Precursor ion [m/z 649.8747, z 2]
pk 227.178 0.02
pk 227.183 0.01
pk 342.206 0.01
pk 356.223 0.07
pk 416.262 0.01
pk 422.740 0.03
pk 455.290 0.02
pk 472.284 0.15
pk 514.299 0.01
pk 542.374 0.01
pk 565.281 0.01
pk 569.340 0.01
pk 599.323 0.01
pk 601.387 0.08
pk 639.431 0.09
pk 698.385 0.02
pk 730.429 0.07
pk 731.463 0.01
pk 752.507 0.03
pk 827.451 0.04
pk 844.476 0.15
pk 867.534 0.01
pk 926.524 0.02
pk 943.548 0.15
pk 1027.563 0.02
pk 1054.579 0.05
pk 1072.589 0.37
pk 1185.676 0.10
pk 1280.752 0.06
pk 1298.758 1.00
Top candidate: LIEVNEKGQLR
Confidence: very high
Other possibilities: none close
Modifications: none | Molecular formula: C56H99N17O18 | Calculated mass: 1297.7354 Da | Error: -0.4 ppm | Matched intensity: 89% | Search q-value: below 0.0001 | Measured neutral mass: 1297.735 Da
Matched peaks: 227.178 b2; 342.206 internal IEV; 356.223 b3; 416.262 y3; 422.740 y7^2+; 455.290 b4; 472.284 y8^2+; 569.340 b5; 601.387 y5; 698.385 b6; 730.429 y6; 827.451 y7-NH3; 844.476 y7; 926.524 y8-NH3; 943.548 y8; 1054.579 y9-H2O; 1072.589 y9; 1185.676 y10; 1298.758 precursor

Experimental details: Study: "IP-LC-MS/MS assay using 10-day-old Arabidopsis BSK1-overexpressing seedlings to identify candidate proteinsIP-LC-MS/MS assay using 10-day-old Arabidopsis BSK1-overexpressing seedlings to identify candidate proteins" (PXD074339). The material is from Arabidopsis thaliana. The sample: material: seedlings; time: 10 days; extract: anti-GFP immunoprecipitation. Digest: trypsin. The instrument was timsTOF Pro, and the fragmentation method was CID.